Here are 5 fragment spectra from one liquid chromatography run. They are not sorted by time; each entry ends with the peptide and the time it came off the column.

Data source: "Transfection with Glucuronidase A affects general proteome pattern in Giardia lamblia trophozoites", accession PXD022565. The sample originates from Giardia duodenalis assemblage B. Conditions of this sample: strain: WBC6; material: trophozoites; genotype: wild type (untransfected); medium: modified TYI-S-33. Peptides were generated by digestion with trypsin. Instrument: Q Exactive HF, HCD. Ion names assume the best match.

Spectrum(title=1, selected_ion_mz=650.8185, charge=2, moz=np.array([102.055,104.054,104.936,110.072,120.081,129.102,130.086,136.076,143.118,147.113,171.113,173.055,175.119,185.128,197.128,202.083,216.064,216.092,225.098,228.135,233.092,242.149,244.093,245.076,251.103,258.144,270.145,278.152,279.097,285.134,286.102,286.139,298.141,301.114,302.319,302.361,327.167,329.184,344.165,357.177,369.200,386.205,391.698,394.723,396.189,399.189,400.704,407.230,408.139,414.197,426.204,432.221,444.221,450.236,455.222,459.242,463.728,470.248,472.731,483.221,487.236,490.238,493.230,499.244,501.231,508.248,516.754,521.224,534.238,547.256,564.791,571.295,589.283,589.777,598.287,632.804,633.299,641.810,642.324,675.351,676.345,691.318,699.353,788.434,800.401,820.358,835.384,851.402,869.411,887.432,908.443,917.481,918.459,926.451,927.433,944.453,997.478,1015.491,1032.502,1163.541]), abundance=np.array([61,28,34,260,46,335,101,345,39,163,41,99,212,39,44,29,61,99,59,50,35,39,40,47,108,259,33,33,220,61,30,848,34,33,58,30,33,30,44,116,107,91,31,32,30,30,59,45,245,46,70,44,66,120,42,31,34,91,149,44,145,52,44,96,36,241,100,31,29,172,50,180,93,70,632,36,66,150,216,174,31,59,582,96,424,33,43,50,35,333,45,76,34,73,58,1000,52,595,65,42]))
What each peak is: [(110.072, "Imm-H"), (143.118, "int GL-CO"), (171.113, "int GL"), (173.055, "b_2"), (175.119, "y_1"), (185.128, "int LA"), (242.149, "int GLA"), (258.144, "a_3"), (286.139, "b_3"), (329.184, "a_4"), (357.177, "b_4"), (369.200, "y_3"), (386.205, "a_5"), (391.698, "y_8-H2O^2+"), (396.189, "b_5-H2O"), (400.704, "y_8^2+"), (414.197, "b_5"), (444.221, "y_9^2+"), (463.728, "y_10-H2O^2+"), (470.248, "y_4"), (472.731, "y_10^2+"), (483.221, "b_6-H2O"), (499.244, "y_11-H2O^2+"), (501.231, "b_6"), (508.248, "y_11^2+"), (564.791, "y_12^2+"), (571.295, "y_5"), (641.810, "precursor-H2O^2+"), (699.353, "y_7"), (800.401, "y_8"), (887.432, "y_9"), (926.451, "y_10-H2O"), (927.433, "y_10-NH3"), (944.453, "y_10"), (997.478, "y_11-H2O"), (1015.491, "y_11")]
Possible identities:
1) DGLAGSTGATTGHR, very strong
RT: 14.1 min

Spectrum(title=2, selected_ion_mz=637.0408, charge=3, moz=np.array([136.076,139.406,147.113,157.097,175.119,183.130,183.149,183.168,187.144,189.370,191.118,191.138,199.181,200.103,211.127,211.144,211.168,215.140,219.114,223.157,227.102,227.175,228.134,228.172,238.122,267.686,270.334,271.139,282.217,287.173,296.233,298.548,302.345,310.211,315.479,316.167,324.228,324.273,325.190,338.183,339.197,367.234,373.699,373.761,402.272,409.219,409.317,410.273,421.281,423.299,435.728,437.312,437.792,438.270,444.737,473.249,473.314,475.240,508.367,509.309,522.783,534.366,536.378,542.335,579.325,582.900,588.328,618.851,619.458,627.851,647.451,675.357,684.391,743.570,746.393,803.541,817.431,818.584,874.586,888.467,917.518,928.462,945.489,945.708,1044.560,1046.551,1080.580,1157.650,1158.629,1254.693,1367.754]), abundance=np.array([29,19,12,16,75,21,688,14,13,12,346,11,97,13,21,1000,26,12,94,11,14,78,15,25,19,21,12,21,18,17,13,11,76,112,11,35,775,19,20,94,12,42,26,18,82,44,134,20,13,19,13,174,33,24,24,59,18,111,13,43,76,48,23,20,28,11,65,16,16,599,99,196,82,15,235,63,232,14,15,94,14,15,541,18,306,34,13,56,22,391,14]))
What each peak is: [(136.076, "Imm-Y"), (157.097, "int VG"), (175.119, "y_1"), (183.149, "int PL-CO"), (191.118, "a_2"), (199.181, "int LL-CO"), (200.103, "int GAA"), (211.144, "int PL"), (219.114, "b_2"), (227.175, "int LL"), (228.134, "int VGA"), (238.122, "y_3^2+"), (271.139, "int GAAA"), (310.211, "int PLV"), (316.167, "b_3"), (324.228, "int PLL"), (338.183, "y_2"), (367.234, "int PLVG"), (373.699, "y_6^2+"), (409.219, "y_7^2+"), (423.299, "int IPLV"), (435.728, "y_8-H2O^2+"), (437.312, "int PLLI"), (438.270, "int PLVGA"), (444.737, "y_8^2+"), (473.249, "y_9^2+"), (475.240, "y_3"), (509.309, "int PLVGAA"), (522.783, "y_10^2+"), (534.366, "int PLLIP"), (542.335, "b_5"), (579.325, "y_11^2+"), (588.328, "y_4"), (618.851, "y_12-H2O^2+"), (627.851, "y_12^2+"), (647.451, "int PLLIPL"), (675.357, "y_5"), (684.391, "y_13^2+"), (746.393, "y_6"), (817.431, "y_7"), (888.467, "y_8"), (928.462, "y_9-NH3"), (945.489, "y_9"), (1044.560, "y_10"), (1157.650, "y_11"), (1254.693, "y_12")]
Possible identities:
1) AFPLLIPLVGAAASLHYR, very strong
RT: 63.1 min

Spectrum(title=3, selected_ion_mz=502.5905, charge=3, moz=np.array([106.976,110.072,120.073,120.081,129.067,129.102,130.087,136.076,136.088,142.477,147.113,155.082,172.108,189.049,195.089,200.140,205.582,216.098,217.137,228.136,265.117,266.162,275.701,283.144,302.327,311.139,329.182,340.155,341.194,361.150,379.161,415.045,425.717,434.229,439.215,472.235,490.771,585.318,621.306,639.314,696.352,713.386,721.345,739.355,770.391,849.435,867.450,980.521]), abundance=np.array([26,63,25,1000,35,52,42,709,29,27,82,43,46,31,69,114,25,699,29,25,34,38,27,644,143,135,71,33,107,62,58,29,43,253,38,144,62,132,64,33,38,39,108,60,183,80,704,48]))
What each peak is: [(110.072, "Imm-H"), (120.081, "Imm-F"), (129.102, "y_1-H2O"), (130.087, "y_1-NH3"), (136.076, "Imm-Y"), (147.113, "y_1"), (155.082, "int PG"), (195.089, "int GH"), (200.140, "int NL-CO"), (216.098, "int TN"), (228.136, "int NL"), (265.117, "int YT"), (266.162, "y_2-H2O"), (283.144, "a_2"), (311.139, "b_2"), (329.182, "int TNL"), (341.194, "y_3"), (361.150, "int YTN-H2O"), (379.161, "int YTN"), (425.717, "y_8-NH3^2+"), (434.229, "y_8^2+"), (439.215, "int LMGH"), (472.235, "y_4"), (490.771, "y_9^2+"), (585.318, "y_5"), (621.306, "b_5-H2O"), (639.314, "b_5"), (696.352, "y_6-NH3"), (770.391, "y_7"), (867.450, "y_8")]
Possible identities:
1) FYTNLPGQLMGHK, very strong
RT: 38.1 min

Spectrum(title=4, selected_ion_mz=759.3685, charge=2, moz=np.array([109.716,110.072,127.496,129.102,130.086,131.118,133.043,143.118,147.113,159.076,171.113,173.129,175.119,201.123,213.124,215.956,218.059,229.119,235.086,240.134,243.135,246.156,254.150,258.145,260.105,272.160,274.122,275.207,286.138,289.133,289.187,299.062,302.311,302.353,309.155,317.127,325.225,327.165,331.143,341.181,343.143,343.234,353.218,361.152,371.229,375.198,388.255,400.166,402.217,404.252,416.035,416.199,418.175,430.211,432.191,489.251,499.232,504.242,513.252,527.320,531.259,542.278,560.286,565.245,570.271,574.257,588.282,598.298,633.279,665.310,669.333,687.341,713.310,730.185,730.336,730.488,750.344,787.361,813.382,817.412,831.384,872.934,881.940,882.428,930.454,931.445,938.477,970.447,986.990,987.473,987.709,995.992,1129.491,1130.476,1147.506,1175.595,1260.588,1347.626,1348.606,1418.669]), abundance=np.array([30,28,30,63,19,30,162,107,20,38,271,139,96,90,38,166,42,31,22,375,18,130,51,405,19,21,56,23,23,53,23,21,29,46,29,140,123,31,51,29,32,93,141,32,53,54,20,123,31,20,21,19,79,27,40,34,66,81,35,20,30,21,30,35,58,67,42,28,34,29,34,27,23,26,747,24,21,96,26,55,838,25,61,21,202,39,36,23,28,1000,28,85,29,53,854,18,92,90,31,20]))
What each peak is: [(133.043, "Imm-C(cam)"), (143.118, "a_2"), (159.076, "int AS"), (171.113, "b_2"), (173.129, "int SL-CO"), (175.119, "y_1"), (201.123, "int SL"), (218.059, "int C[+57.0215]G"), (240.134, "b_3-H2O"), (246.156, "y_2"), (254.150, "int ASL-H2O"), (258.145, "b_3"), (272.160, "int ASL"), (274.122, "int LC[+57.0215]"), (317.127, "int C[+57.0215]GV"), (331.143, "int LC[+57.0215]G"), (343.143, "int SLC[+57.0215]-H2O"), (343.234, "a_4"), (353.218, "b_4-H2O"), (361.152, "int SLC[+57.0215]"), (371.229, "b_4"), (375.198, "y_3"), (416.199, "y_7^2+"), (418.175, "int SLC[+57.0215]G"), (430.211, "int LC[+57.0215]GV"), (432.191, "int ASLC[+57.0215]"), (504.242, "y_4"), (513.252, "b_5-H2O"), (531.259, "b_5"), (560.286, "a_6"), (565.245, "y_10-H2O^2+"), (570.271, "b_6-H2O"), (574.257, "y_10^2+"), (588.282, "b_6"), (633.279, "y_5"), (665.310, "y_12-H2O^2+"), (669.333, "b_7-H2O"), (713.310, "y_6-NH3"), (730.336, "y_6"), (813.382, "y_7-H2O"), (831.384, "y_7"), (930.454, "y_8"), (970.447, "y_9-NH3"), (987.473, "y_9"), (1129.491, "y_10-H2O"), (1130.476, "y_10-NH3"), (1147.506, "y_10"), (1260.588, "y_11"), (1347.626, "y_12"), (1418.669, "y_13")]
Possible identities:
1) VASLC[+57.0215]GVTPEEEAR, very strong
RT: 27.0 min

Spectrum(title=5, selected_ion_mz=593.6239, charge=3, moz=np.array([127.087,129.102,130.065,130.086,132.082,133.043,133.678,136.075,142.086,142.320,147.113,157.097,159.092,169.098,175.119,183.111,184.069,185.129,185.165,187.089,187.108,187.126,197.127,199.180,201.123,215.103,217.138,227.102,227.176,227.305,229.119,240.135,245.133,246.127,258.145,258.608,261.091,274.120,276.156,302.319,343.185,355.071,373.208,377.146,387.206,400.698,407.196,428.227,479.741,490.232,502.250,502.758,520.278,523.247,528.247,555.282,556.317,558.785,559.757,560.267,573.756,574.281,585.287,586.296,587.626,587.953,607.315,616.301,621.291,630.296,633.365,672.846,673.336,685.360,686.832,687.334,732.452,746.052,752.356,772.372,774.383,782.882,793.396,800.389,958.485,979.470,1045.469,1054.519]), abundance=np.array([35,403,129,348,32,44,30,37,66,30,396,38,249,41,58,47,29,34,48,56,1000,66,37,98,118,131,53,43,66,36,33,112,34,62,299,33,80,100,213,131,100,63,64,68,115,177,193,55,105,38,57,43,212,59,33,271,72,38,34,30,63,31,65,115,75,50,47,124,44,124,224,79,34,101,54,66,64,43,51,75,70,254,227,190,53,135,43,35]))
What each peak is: [(129.102, "y_1-H2O"), (130.086, "y_1-NH3"), (133.043, "Imm-C(cam)"), (147.113, "y_1"), (157.097, "int VG"), (159.092, "Imm-W"), (187.108, "a_2"), (199.180, "int LL-CO"), (215.103, "b_2"), (217.138, "int LM-CO"), (227.176, "int LL"), (245.133, "int LM"), (246.127, "int C[+57.0215]L-CO"), (258.145, "y_2-H2O"), (261.091, "int ME"), (274.120, "int C[+57.0215]L"), (276.156, "y_2"), (343.185, "b_6^2+"), (387.206, "int C[+57.0215]LL"), (400.698, "b_7^2+"), (407.196, "y_3"), (428.227, "b_4"), (520.278, "y_4"), (555.282, "y_13^3+"), (556.317, "b_5"), (573.756, "b_9^2+"), (587.626, "precursor-H2O^3+"), (587.953, "precursor-NH3^3+"), (621.291, "b_10-H2O^2+"), (630.296, "b_10^2+"), (633.365, "y_5"), (685.360, "b_6"), (686.832, "b_11^2+"), (687.334, "b_11^2+ M+1"), (752.356, "b_12^2+"), (782.882, "y_12^2+"), (793.396, "y_6"), (800.389, "b_7"), (979.470, "y_7")]
Possible identities:
1) DVGRKEDWC[+57.0215]LLMEK, very strong
RT: 36.4 min